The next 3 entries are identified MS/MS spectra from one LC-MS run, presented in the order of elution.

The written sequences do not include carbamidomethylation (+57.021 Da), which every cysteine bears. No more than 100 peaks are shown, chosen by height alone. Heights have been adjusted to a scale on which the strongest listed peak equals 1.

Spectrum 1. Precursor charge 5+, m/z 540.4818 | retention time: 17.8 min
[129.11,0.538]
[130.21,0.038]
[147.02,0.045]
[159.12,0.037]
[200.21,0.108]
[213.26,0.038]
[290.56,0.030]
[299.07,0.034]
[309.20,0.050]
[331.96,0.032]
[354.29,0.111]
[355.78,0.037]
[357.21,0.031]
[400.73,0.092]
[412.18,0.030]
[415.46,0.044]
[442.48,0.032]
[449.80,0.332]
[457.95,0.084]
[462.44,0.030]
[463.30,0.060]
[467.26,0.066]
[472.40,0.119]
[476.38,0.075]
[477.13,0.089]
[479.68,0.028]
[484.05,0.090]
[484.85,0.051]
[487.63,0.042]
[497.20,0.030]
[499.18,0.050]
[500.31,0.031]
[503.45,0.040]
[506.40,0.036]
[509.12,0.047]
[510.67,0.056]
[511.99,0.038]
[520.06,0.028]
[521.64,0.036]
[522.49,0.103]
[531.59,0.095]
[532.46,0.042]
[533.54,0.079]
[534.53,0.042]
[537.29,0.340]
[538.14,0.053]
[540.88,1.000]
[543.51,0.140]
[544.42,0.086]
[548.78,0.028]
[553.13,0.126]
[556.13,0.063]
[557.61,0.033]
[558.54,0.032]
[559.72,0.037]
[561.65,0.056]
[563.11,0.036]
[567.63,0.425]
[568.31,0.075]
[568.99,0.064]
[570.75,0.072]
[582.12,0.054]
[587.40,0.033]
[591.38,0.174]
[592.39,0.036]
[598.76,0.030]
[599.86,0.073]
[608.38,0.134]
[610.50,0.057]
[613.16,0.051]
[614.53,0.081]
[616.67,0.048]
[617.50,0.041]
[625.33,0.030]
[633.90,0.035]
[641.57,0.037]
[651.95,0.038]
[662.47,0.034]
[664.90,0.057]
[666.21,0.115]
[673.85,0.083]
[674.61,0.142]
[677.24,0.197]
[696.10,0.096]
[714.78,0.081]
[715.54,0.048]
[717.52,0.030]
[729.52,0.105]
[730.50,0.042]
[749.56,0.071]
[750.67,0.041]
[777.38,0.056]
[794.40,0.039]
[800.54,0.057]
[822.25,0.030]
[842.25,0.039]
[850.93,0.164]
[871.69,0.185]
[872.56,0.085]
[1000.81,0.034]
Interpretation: RLSDAADAAKPGAKPDAGKESAGASASAK (almost certain)
PTMs: none
Formula: C111H188N36O42
Source protein: Translation initiation factor 2 (TK0001_5588, A0A2N9AXV3)
Position in protein: 259-287
Stretches of unproven order: R1-D4, P11-A13, P15-E20, G23-A24, S25-K29
Peak identities:
y5	463.30
y7	591.38
y8	662.47
y9	749.56
y15^3	449.80
y19^2	850.93
y19^3	567.63
y23^3	696.10
b4	472.40
b5	543.51
b6	614.53
b7	729.52
b8	800.54
b9	871.69
b13^2	613.16
b14^2	677.24
y2-H2O	200.21
a1 or y1-H2O	129.11
precursor-H2O^5	537.29
y7 13C	592.39
b7 13C	730.50
y9 13C	750.67
b9 13C	872.56

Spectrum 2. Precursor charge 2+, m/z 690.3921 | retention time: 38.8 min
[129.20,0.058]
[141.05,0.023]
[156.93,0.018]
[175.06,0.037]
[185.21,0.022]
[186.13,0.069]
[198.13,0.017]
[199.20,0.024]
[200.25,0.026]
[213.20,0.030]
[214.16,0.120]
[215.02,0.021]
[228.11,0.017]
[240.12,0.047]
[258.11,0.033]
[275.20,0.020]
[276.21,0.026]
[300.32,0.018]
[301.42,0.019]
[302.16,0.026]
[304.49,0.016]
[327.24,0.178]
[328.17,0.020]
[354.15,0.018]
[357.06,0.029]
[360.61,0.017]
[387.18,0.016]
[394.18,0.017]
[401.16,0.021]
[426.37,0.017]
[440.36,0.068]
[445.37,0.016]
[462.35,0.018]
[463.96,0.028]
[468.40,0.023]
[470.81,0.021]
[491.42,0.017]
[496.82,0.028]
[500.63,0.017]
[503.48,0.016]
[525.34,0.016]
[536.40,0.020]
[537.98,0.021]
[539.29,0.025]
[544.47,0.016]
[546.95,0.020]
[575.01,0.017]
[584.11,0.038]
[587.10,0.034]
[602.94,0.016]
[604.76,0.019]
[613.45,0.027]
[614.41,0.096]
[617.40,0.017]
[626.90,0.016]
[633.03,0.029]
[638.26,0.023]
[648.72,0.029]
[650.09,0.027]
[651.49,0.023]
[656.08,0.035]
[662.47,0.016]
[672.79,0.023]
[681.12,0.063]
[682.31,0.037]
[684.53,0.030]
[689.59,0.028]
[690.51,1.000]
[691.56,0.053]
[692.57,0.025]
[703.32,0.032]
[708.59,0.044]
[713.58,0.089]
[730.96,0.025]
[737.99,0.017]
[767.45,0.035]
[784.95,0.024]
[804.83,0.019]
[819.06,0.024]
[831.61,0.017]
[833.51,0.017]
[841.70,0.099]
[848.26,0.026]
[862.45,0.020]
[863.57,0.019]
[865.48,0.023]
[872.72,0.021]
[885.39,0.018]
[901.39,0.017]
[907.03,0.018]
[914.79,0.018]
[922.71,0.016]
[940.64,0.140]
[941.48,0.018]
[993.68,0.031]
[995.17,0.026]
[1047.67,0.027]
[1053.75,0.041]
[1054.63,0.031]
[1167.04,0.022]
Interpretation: NVLIVQVSNHTR (almost certain)
PTMs: none
Formula: C59H102N20O18
Stretches of unproven order: N1-V2, S8-H10
Peak identities:
y1	175.06
y2	276.21
y5	614.41
y6	713.58
y7	841.70
y8	940.64
y9	1053.75
y10^2	584.11
b2	214.16
b3	327.24
b4	440.36
b5	539.29
a2	186.13
precursor-H2O^2	681.12
y8 13C	941.48
y9 13C	1054.63

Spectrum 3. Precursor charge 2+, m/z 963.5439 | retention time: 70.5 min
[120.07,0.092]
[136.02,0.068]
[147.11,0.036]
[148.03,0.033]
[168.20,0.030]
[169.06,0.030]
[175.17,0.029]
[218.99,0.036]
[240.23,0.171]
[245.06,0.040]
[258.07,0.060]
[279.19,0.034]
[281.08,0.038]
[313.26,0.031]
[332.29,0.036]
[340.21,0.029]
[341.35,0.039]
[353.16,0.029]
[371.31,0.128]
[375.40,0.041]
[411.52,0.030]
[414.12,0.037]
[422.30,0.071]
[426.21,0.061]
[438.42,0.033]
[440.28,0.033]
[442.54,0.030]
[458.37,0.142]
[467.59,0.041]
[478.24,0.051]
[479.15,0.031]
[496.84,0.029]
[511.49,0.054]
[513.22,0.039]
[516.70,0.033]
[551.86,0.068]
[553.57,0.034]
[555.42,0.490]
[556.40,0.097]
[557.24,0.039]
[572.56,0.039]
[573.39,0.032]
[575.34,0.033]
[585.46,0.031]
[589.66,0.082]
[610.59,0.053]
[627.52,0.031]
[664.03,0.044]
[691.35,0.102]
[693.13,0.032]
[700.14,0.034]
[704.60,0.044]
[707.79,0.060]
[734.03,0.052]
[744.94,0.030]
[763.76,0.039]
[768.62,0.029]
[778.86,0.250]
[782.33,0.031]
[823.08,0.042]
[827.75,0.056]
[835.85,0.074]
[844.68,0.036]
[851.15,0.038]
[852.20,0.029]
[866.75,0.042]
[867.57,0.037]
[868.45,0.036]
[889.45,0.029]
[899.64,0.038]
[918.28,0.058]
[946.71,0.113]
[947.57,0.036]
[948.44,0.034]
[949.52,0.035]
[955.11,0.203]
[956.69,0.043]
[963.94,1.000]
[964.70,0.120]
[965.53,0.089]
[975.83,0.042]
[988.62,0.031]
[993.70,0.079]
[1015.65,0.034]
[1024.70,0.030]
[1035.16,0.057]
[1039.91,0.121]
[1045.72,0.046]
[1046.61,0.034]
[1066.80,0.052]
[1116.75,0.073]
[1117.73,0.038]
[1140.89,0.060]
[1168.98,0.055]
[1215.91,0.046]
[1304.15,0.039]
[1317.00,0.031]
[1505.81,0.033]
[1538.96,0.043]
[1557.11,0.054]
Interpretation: EKLPGSVVAVGNAPTALFR (almost certain)
PTMs: none
Formula: C87H144N24O25
Source protein: Precorrin-8X methylmutase (Precorrin isomerase) (HBA synthase) (cobH, A0A2N9AV27)
Position in protein: 127-145
Stretches of unproven order: E1-K2, P4-V7, N12-A13, P14-F18
Peak identities:
y1	175.17
y6	704.60
y8	889.45
y9	946.71
y10	1045.72
y11	1116.75
y12	1215.91
y16^2	778.86
b2	258.07
b3	371.31
y16-NH3	1538.96
b2-H2O	240.23
b3-H2O	353.16
a4	440.28
F immonium	120.07
y9 13C	947.57
y10 13C	1046.61
y11 13C	1117.73

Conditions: Taxonomy: Methylorubrum extorquens PA1. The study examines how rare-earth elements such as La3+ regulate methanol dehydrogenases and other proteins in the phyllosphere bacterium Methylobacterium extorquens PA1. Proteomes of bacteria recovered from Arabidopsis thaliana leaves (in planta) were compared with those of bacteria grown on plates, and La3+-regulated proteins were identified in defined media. Recorded for this sample: strain: PA1; material: bacterial cells. Protein cleavage by trypsin. Fragmentation was carried out by HCD, with Orbitrap Fusion as the instrument. The fragment scans are low resolution (about ±0.5 m/z).